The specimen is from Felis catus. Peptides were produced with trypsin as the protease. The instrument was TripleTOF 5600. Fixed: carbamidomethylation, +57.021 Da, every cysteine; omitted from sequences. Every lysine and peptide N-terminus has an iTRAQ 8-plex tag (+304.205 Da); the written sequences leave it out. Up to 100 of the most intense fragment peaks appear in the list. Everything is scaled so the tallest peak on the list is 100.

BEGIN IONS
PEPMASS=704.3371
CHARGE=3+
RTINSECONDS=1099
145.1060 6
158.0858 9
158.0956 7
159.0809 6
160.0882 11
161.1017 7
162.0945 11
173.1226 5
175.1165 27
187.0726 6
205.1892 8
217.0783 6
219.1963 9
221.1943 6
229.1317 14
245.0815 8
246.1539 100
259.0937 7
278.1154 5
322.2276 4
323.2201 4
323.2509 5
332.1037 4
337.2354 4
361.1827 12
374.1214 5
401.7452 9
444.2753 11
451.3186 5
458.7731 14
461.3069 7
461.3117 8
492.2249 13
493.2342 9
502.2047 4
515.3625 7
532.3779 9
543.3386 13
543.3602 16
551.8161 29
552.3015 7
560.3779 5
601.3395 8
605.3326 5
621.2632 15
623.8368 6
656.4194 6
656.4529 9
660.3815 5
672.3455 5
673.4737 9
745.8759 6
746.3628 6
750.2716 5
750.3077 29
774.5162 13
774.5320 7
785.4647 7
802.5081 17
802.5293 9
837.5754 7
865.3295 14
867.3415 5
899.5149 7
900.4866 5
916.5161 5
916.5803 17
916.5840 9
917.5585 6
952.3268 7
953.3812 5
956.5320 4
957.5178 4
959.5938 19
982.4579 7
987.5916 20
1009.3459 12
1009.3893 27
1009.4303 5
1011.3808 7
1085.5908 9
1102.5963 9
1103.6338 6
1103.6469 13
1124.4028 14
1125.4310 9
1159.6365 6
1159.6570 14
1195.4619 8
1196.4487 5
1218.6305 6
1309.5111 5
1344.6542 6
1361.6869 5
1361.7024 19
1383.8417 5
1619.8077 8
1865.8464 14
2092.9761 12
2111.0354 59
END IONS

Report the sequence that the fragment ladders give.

The precursor sits at m/z 704.3371 with charge 3+, so the neutral mass is 2109.989 Da.

y series, C-terminal residue first, counted from water plus a proton (19.018):
y1 175.1165: +156.0987 = R
y2 246.1539: +71.0374 = A
y3 361.1827: +115.0288 = D
y4 492.2249: +131.0422 = M
y5 621.2632: +129.0383 = E
y6 750.3077: +129.0445 = E
y7 865.3295: +115.0218 = D
y9 1009.3893: +144.0598 = a gap that fits G + S (order open)
y10 1124.4028: +115.0135 = D
Beyond the last y ion, up to the whole peptide (MH+): 986.59 = residues left unassigned

b series (read from the N-terminus; start 1.007, a proton):
b1 461.3117: +460.3044 = R with the terminal +304.21
b2 560.3779: +99.0662 = V
b3 673.4737: +113.0958 = L/I
b4 802.5081: +129.0344 = E
b6 987.5916: +185.0835 = a gap that fits A + N, or G + Q (order open)
b8 1159.6365: +172.0449 = a gap that fits D + G (order open)
b10 1361.7024: +202.0659 = a gap that fits A + M, or D + S (order open)
b? 1865.8464: +504.1440 = residues left unassigned
Subtracting water and the last b ion from MH+: 227.14 = a gap that fits A + R, or L/I + N, or Q + V (order open)

From b 1159.6365, y 1009.3893 and the neutral mass: 57.02 = G
From b 1159.6365, y 865.3295 and the neutral mass: 87.04 = S

What the steps support is RVLE<185.0835>DGSDEEMDAR; they leave the rest open. Read L as L or I.

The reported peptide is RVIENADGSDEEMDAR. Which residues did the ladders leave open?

Gap 185.0835 -> NA (185.080)
Its calculated mass is 2109.990 Da, and the precursor gives 2109.989.

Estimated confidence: almost certain
Ion assignments: y1 175.1165 | AD internal 187.0726 | y2-NH3 229.1317 | y2 246.1539 | EE internal 259.0937 | b3^2+ 337.2354 | y3 361.1827 | DEE internal 374.1214 | b5^2+ 458.7731 | b1 461.3117 | y4 492.2249 | a2 532.3779 | b2-NH3 543.3602 | b7^2+ 551.8161 | b2 560.3779 | y5 621.2632 | b9^2+ 623.8368 | b10-H2O^2+ 672.3455 | b3 673.4737 | b11^2+ 745.8759 | y6 750.3077 | a4 774.5162 | b4 802.5081 | y7 865.3295 | b5-NH3 899.5149 | a6 959.5938 | b6 987.5916 | y9 1009.3893 | b7-NH3 1085.5908 | b7 1102.5963 | y10 1124.4028 | b8 1159.6365 | y11 1195.4619 | y12 1309.5111 | b10-NH3 1344.6542 | b10 1361.7024 | b12 1619.8077 | b14 1865.8464